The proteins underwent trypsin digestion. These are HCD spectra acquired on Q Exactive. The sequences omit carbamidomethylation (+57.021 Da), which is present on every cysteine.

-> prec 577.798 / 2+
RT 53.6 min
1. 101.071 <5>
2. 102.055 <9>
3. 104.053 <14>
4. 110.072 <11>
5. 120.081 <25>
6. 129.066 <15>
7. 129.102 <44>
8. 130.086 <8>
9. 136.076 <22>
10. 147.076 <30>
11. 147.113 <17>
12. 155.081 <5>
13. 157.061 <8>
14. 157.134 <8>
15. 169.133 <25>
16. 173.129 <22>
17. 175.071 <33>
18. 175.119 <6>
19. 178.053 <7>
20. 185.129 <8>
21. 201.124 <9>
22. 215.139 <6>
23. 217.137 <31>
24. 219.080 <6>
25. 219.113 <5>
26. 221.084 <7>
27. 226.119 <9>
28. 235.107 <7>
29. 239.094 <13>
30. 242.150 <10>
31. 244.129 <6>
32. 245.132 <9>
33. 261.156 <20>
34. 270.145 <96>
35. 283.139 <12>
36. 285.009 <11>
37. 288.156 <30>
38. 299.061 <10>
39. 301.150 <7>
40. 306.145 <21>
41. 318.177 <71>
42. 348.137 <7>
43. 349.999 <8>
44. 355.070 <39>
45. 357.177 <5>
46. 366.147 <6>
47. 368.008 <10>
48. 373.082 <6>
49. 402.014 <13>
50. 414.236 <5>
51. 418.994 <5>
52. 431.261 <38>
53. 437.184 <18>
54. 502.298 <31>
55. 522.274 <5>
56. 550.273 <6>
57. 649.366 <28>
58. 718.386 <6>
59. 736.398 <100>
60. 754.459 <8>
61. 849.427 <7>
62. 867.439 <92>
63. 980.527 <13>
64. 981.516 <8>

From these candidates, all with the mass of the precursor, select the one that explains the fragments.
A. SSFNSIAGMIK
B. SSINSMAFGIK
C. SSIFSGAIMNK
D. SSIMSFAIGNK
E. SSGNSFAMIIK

It is D, SSIMSFAIGNK. How many b and y ions match? 3 for A, 5 for B, 6 for C, 11 for D and 3 for E.

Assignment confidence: almost certain, 99%
Ions assigned:
| m/z | ion |
|---|---|
| 736.398 | y7 |
| 270.145 | b3-H2O |
| 867.439 | y8 |
| 318.177 | y3 |
| 129.102 | y1-H2O |
| 431.261 | y4 |
| 175.071 | b2 |
| 217.137 | IM-CO internal |
| 502.298 | y5 |
| 147.076 | a2 |
| 288.156 | b3 |
| 649.366 | y6 |
| 120.081 | F immonium |
| 173.129 | SI-CO internal |
| 306.145 | SFA internal |
| 261.156 | y2 |
| 437.184 | MSFA internal |
| 147.113 | y1 |
| 104.053 | M immonium |
| 980.527 | y9 |
| 242.150 | AIG internal |
| 245.132 | IM internal |
| 201.124 | SI internal |
| 185.129 | AI internal |
| 157.061 | b2-H2O |
| 157.134 | AI-CO internal |
| 130.086 | y1-NH3 |
| 849.427 | y8-H2O |
| 235.107 | SF internal |
| 301.150 | y3-NH3 |
| 348.137 | MSF-H2O internal |
| 219.080 | MS internal |
| 366.147 | MSF internal |
| 244.129 | y2-NH3 |
| 718.386 | y7-H2O |
| 219.113 | FA internal |
| 414.236 | y4-NH3 |